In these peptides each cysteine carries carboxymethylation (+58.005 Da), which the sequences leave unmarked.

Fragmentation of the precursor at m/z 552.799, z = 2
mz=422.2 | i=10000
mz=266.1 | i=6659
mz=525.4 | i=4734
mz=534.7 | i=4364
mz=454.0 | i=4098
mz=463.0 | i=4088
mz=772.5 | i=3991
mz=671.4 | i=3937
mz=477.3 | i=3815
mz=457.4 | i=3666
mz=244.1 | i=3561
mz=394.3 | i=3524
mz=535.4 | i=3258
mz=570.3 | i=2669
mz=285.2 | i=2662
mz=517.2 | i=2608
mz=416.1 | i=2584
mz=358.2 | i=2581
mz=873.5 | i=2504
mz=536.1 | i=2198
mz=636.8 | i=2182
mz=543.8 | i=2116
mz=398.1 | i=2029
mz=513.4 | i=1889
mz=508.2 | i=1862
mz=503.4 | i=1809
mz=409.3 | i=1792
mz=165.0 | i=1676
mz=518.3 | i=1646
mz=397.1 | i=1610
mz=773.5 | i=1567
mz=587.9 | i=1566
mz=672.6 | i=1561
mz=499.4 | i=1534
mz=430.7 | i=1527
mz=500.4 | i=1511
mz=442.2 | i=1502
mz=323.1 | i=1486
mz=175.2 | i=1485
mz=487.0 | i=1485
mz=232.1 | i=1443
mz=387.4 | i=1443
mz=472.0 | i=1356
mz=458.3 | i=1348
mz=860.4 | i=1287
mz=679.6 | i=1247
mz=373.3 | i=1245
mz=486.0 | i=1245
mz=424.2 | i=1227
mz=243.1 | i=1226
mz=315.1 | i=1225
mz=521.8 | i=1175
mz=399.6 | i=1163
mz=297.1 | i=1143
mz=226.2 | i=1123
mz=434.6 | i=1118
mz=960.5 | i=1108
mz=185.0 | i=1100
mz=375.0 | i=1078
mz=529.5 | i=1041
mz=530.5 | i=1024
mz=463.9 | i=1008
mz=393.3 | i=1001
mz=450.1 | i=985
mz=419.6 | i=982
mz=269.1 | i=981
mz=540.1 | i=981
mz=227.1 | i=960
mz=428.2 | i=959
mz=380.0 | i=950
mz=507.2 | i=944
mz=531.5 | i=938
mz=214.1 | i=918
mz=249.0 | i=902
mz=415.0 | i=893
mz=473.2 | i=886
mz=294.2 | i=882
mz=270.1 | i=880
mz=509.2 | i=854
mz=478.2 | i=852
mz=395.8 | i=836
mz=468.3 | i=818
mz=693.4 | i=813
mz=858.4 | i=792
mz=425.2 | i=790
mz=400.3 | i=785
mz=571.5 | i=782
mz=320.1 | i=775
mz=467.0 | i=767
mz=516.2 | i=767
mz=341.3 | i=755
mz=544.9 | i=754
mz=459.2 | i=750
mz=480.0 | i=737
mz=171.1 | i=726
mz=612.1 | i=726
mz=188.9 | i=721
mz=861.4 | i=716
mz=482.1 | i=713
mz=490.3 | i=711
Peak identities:
b3-H2O	214.1
b3	232.1
y2	244.1
b4-H2O	315.1
y3-NH3	341.3
y3	358.2
b5-H2O	416.1
y4	457.4
y4 isotope	458.3
b6-H2O	517.2
b6	535.4
p-H2O++	543.8
y5	570.3
y6	671.4
y6 isotope	672.6
y7	772.5
y7 isotope	773.5
b9	861.4
y8	873.5
y9	960.5
First choice: SGSTTTIVNPK 99%
Bond coverage: 8 of 10; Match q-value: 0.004; Protein match: Kinesin-like protein KIF1A (Kif1a, P33173); Residues: 31-41; Peptide ends: one end was not made by the enzyme; Stretches of unproven order: S1-G2, P10-K11

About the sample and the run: Proteins were cut into peptides with trypsin. Mass spectrometer: Orbitrap Fusion Lumos. Fragmentation method: HCD. Fragment masses are of low resolution, good to about 0.5 m/z.